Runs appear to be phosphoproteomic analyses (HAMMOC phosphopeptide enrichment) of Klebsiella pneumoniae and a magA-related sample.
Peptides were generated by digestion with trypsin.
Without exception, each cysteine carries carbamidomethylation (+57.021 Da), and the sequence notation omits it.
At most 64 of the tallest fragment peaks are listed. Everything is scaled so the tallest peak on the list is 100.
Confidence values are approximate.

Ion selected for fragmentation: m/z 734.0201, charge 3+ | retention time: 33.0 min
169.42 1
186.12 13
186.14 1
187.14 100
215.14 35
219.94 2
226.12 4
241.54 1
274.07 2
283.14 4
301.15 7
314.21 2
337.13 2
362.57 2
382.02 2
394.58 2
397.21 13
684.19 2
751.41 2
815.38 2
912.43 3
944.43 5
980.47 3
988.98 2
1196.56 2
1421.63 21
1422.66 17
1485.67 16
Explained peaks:
m/z 397.21: y3 +SYK
m/z 1485.67: y13
m/z 215.14: b2 +TI
m/z 314.21: b3 +V
m/z 912.43: y8-H2O
m/z 980.47: y9-CH4SO
m/z 187.14: a2
m/z 186.12: internal GK
m/z 226.12: internal PQ
m/z 301.15: internal DGK
First choice: TIVTDGKPQTDNDTGM[Oxidation]ISYK
Confidence: fairly confident, 90%
PTMs: oxidation on M16 | Bond coverage: 4 of 19 | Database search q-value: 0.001 | Measured neutral mass: 2199.038 Da